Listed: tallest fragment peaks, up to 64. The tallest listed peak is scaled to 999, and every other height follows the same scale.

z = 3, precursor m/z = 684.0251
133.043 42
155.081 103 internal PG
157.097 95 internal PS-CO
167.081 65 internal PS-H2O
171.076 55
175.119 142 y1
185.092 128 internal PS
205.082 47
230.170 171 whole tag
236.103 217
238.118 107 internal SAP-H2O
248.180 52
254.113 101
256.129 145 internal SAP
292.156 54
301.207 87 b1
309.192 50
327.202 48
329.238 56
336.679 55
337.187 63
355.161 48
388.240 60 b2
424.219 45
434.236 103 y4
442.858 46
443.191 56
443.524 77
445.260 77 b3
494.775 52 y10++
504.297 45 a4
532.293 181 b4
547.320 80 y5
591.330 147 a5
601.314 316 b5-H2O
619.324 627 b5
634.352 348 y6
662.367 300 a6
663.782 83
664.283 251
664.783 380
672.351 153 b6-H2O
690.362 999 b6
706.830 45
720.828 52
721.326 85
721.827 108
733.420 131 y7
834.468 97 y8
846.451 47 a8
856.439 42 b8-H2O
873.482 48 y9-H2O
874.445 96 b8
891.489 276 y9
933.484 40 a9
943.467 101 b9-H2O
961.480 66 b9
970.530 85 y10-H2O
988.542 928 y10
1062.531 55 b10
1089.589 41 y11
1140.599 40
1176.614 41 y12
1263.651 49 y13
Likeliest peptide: (+229.16)-ASGSSAPSSTPGTVSLSTAR (prob. 99%)
Modified residues: a TMT 6/10/11-plex tag on the N-terminus; Monoisotopic mass: 2049.0541 Da; Precursor mass error: -0.3 ppm; Share of listed intensity explained: 76%; Bonds covered: 17 of 19; Protein match: Mucin-5AC (MUC5AC, P98088); Residues the ladder does not order: S17-A19

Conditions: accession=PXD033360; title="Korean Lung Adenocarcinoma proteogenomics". The origin of the sample is Homo sapiens. Sample details: material: lung tissue; clinical group: never-smoker lung adenocarcinoma without EGFR or ALK alteration; extract: tryptic peptides, high-pH reversed-phase fraction, global proteome; fraction: 7. Enzyme: trypsin. Peptides were fragmented with HCD and the spectra were recorded on Q Exactive.